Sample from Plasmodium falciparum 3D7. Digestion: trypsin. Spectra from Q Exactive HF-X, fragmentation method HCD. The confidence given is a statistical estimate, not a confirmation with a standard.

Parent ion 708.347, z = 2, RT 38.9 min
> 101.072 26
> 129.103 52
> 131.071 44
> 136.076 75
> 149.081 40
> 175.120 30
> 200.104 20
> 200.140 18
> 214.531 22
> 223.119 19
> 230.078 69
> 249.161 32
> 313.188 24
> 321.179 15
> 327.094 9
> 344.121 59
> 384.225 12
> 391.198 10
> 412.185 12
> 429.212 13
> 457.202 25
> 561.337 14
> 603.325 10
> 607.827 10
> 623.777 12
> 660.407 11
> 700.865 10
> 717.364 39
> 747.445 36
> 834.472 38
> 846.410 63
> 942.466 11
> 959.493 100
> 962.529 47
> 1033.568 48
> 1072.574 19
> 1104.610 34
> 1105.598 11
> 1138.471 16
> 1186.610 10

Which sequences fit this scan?
NDNILENNTNVR
Certainty: confident, 99%

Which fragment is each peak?
y1 175.12
y5 603.33
y6 717.36
y7 846.41
y8 959.49
y9 1072.57
y10 1186.61
b2 230.08
b3 344.12
b4 457.20
y8-17 942.47
b3-17 327.09
a4 429.21

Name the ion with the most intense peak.
m/z: 959.493 | Ion: y8 | Description: the last 8 residues (LENNTNVR), charge 1+

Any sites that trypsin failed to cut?
No missed sites.

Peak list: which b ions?
b2, b3 and b4.

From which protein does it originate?
Uncharacterized protein (PF3D7_0817600, Q8IB11), residues 322 to 333.